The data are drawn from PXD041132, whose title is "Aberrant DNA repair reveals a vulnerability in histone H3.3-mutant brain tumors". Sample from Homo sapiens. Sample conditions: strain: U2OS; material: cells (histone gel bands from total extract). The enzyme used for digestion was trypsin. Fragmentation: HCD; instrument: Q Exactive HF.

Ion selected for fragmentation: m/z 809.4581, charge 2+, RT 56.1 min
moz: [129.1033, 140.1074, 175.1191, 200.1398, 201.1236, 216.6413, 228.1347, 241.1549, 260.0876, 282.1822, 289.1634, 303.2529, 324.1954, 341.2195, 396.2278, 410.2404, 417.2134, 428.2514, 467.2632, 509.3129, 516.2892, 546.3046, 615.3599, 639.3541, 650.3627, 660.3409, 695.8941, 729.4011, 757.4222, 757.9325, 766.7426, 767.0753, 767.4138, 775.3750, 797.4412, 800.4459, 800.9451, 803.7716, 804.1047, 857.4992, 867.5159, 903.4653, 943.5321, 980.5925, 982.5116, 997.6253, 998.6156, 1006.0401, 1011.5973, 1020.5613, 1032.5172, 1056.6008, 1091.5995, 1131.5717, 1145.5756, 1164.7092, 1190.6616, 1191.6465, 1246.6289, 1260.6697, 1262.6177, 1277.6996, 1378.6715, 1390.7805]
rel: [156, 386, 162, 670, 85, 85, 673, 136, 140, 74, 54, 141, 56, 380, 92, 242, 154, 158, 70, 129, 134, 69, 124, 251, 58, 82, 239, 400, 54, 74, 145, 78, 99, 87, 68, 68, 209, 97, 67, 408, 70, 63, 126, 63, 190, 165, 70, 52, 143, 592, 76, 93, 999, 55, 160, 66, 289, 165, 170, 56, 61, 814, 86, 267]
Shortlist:
1. NLLSVAYKNVVGGQR | 99%
Mods: none | Explained intensity: 64% | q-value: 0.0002 | Precursor neutral mass: 1616.902 Da | Order taken from the database: N1-L2, V11-Q14
Fragment annotation: 175.1191 (y1) | 200.1398 (a2) | 201.1236 (int LS) | 228.1347 (b2) | 324.1954 (b3-NH3) | 341.2195 (b3) | 410.2404 (b4-H2O) | 428.2514 (b4) | 509.3129 (b5-H2O) | 516.2892 (y5) | 546.3046 (y10²⁺) | 615.3599 (y6) | 639.3541 (y12²⁺) | 695.8941 (y13²⁺) | 729.4011 (y7) | 800.4459 (precursor-H2O²⁺) | 800.9451 (precursor-NH3²⁺) | 857.4992 (y8) | 1020.5613 (y9) | 1091.5995 (y10) | 1190.6616 (y11) | 1260.6697 (y12-NH3) | 1277.6996 (y12) | 1390.7805 (y13)